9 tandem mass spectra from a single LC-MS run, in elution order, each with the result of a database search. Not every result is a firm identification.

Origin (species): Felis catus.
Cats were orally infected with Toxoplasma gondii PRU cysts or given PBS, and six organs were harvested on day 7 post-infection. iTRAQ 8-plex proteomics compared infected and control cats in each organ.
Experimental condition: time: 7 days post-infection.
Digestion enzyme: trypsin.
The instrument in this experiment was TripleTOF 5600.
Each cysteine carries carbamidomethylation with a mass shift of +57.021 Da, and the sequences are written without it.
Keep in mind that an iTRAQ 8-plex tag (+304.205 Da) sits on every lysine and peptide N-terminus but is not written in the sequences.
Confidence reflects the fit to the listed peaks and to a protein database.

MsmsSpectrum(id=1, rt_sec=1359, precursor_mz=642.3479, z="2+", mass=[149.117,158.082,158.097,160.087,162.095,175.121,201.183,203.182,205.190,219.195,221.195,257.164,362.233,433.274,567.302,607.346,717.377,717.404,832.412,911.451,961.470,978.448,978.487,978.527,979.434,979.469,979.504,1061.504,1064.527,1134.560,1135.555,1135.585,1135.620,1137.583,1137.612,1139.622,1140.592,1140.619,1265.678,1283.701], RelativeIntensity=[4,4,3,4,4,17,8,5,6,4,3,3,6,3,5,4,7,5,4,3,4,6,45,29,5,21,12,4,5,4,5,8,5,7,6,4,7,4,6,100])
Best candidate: FDENTVVR (90%)
Fragment matches: y1+ (175.121), y6+ (717.377), y7+ (832.412), b2+ (567.302), b5+ (911.451), y2-NH3+ (257.164)

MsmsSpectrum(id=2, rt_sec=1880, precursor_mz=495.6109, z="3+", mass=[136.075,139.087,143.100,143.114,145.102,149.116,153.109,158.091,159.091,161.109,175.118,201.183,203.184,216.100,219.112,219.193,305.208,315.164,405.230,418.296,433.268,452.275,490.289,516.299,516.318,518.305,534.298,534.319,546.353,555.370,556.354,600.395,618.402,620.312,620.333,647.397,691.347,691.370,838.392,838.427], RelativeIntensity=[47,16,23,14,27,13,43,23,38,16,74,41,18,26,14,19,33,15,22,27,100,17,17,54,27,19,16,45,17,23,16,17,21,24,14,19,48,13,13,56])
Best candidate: QTLFASQVMR (99%)
Fragment matches: y1+ (175.118), y3+ (405.230), y5+ (620.312), y6+ (691.347), y7+ (838.427), b1+ (433.268), b2+ (534.319), b3+ (647.397), y1-NH3+ (158.091), b2-H2O+ (516.299), internal-FA (219.112), internal-SQV (315.164), tag ion (305.208)

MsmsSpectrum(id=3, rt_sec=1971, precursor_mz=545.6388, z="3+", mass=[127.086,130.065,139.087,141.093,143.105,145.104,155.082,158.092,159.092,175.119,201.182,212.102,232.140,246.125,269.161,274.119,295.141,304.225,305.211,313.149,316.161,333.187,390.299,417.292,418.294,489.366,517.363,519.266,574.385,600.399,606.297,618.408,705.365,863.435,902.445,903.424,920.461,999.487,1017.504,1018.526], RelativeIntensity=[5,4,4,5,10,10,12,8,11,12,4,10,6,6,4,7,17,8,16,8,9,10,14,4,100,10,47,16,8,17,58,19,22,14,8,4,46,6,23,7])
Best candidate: LVTPGGTVSWTGR (99%)
Fragment matches: y1+ (175.119), y2+ (232.140), y3+ (333.187), y4+ (519.266), y5+ (606.297), y6+ (705.365), y8+ (863.435), y9+ (920.461), y10+ (1017.504), b1+ (418.294), b2+ (517.363), b3+ (618.408), y1-NH3+ (158.092), y3-NH3+ (316.161), y5-NH3++ (295.141), y9-H2O+ (902.445), y9-NH3+ (903.424), b3-H2O+ (600.399), a1+ (390.299), a2+ (489.366), internal-PG-CO (127.086), internal-PG (155.082), internal-PGG (212.102), internal-SW-CO (246.125), internal-SW (274.119), internal-TPGG (313.149), Imm-W (159.092), tag ion (305.211)

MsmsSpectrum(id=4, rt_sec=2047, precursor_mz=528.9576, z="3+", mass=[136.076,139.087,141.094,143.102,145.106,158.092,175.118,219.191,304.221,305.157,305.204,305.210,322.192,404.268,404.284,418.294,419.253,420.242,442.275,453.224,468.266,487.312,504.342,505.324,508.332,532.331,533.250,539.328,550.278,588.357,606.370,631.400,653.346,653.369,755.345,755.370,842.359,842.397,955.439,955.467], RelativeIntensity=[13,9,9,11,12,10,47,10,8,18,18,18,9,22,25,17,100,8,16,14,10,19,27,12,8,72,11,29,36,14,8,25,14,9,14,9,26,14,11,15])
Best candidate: VTTQTSLPMFR (99%)
Fragment matches: y1+ (175.118), y2+ (322.192), y3+ (453.224), y4+ (550.278), b1+ (404.284), b2+ (505.324), b3+ (606.370), y1-NH3+ (158.092), y2-NH3+ (305.157), y4-NH3+ (533.250), b2-H2O+ (487.312), b3-H2O+ (588.357), tag ion (305.210)

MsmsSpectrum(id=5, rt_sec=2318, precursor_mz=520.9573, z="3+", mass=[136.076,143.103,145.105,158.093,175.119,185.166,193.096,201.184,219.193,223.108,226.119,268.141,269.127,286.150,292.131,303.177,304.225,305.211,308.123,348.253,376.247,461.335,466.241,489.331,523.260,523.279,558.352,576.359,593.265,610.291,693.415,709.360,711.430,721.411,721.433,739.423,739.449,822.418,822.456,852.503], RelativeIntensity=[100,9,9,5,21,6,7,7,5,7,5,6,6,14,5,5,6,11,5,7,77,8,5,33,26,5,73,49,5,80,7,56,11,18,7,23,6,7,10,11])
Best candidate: AISYLVSGYQR (99%)
Fragment matches: y1+ (175.119), y2+ (303.177), y3+ (466.241), y4+ (523.260), y5+ (610.291), y6+ (709.360), y7+ (822.456), b1+ (376.247), b2+ (489.331), b3+ (576.359), b4+ (739.423), b5+ (852.503), y1-NH3+ (158.093), y2-NH3+ (286.150), y5-NH3+ (593.265), b3-H2O+ (558.352), b4-H2O+ (721.411), a1+ (348.253), a2+ (461.335), a4+ (711.430), internal-SGY (308.123), Imm-Y (136.076), tag ion (305.211)

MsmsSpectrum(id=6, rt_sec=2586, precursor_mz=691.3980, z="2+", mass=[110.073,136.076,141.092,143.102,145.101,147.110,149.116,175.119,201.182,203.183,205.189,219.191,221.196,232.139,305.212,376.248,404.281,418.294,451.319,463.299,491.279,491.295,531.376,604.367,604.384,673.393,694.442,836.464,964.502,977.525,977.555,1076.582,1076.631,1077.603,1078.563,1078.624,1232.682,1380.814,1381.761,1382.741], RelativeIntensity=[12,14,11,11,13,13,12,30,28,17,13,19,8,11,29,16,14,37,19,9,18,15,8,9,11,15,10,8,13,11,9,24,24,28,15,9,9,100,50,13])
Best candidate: IEFVIETAR (60%)
Fragment matches: y1+ (175.119), y8+ (964.502), b1+ (418.294), tag ion (305.212)

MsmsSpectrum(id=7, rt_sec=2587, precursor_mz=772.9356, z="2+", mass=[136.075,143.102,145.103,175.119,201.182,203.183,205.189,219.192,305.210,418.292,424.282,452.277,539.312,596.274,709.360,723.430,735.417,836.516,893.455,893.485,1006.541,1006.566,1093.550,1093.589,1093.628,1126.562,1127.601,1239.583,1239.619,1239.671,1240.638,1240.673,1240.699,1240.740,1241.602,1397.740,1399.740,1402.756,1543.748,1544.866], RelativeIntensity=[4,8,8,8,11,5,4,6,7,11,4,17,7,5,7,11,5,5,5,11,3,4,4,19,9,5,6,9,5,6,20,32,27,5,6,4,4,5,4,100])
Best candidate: FSIAILGSYNR (99%)
Fragment matches: y1+ (175.119), y5+ (596.274), y6+ (709.360), y8+ (893.485), y9+ (1006.566), y10+ (1093.589), b1+ (452.277), b2+ (539.312), b4+ (723.430), b5+ (836.516), a1+ (424.282), parent+ (1544.866), Imm-Y (136.075), tag ion (305.210)

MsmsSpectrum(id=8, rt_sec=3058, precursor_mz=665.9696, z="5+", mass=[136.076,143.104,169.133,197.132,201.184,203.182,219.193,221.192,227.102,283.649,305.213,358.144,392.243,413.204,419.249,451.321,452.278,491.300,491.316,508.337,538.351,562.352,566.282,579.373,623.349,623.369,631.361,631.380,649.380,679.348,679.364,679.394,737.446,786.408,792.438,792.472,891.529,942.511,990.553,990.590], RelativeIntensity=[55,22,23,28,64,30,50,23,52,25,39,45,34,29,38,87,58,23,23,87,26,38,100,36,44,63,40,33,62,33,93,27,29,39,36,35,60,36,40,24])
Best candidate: SVASIGGNIITASPISDLNPVFMASGAK (90%)
Fragment matches: y1+ (451.321), y3+ (579.373), y5+ (737.446), b1+ (392.243), b2+ (491.316), b3+ (562.352), b4+ (649.380), b8+ (990.553), b4-H2O+ (631.380), internal-PISD (413.204), tag ion (305.213)

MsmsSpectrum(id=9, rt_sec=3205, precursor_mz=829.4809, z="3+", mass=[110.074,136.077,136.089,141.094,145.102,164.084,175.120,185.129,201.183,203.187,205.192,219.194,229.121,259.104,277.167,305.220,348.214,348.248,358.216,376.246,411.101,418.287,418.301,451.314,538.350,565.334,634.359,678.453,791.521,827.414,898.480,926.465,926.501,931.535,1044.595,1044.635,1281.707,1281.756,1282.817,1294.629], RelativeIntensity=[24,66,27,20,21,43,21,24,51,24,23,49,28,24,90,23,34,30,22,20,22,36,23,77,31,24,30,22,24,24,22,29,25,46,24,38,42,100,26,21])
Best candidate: LTDPSLLYLEVSTLVSK (90%)
Fragment matches: y1+ (451.314), y2+ (538.350), b1+ (418.301), b3+ (634.359), b6+ (931.535), b7+ (1044.635), Imm-Y (136.077)